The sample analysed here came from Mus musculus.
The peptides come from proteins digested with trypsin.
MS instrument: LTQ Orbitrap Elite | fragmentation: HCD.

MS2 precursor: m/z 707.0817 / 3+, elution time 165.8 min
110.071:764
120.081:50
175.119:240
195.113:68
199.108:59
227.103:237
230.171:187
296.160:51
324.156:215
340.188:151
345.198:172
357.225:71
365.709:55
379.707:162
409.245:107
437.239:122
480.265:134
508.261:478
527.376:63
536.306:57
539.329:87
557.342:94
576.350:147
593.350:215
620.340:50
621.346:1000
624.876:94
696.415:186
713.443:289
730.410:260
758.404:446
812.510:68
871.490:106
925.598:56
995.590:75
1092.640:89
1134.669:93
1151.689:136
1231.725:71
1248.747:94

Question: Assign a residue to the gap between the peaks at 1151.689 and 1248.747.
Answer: The spacing comes out at 97.058. That corresponds to proline (P), residue mass 97.053.

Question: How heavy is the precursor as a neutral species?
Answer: 2118.223 Da [(m/z − 1.00728) × 3].

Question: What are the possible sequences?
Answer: (+229.16)-DYLHLPPEIVPATLRR (prob. 99%)

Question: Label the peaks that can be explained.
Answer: 175.12 y1; 713.44 y6; 357.23 y6++; 812.51 y7; 925.60 y8; 1151.69 y10; 576.35 y10++; 1248.75 y11; 624.88 y11++; 345.20 b1; 508.26 b2; 621.35 b3; 758.40 b4; 379.71 b4++; 871.49 b5; 696.42 y6-NH3; 1134.67 y10-NH3; 1231.73 y11-NH3; 480.27 a2; 593.35 a3; 730.41 a4; 195.11 PP internal; 199.11 PE-CO internal; 227.10 PE internal; 324.16 PPE internal; 340.19 PEI internal; 437.24 LPPE internal; 536.31 PPEIV internal; 539.33 PATLR internal; 110.07 imm. H; 230.17 cleaved tag

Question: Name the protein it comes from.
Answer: Small ribosomal subunit protein eS10 (Rps10, P63325), residues 81 to 96 (other genes whose proteins hold it: 1).

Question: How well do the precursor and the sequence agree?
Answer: The m/z calculates to 707.0790, so the error is +3.8 ppm.

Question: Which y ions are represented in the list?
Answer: y1, y6, y7, y8, y10 and y11.

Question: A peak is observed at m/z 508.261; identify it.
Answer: m/z 508.261 is assigned as b2, that is, the first 2 residues (DY), charge 1+.